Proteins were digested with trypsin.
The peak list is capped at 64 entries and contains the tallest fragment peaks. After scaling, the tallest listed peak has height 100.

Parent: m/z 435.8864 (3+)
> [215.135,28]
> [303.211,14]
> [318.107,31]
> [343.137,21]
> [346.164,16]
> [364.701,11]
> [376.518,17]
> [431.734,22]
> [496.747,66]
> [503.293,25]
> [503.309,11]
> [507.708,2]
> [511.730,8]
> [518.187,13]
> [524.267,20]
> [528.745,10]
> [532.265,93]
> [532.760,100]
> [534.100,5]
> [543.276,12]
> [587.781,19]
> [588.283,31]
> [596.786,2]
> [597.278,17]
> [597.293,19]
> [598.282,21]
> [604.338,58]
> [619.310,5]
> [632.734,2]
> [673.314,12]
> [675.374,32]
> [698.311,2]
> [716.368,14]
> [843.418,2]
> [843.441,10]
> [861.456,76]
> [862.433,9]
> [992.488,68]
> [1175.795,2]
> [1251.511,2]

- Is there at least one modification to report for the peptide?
  No reportable modification.

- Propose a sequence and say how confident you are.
  LEAMDAATAEKR (prob. 0.99)

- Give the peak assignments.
  303.211 (y2), 503.293 (y4), 604.338 (y5), 675.374 (y6), 861.456 (y8), 992.488 (y9), 496.747 (y9(2+)), 532.265 (y10(2+)), 596.786 (y11(2+)), 364.701 (y7-18(2+)), 843.441 (y8-18), 587.781 (y11-18(2+)), 588.283 (y11-17(2+)), 215.135 (a2)

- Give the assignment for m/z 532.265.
  m/z 532.265 is due to y10(2+), that is, the last 10 residues (AMDAATAEKR), charge 2+.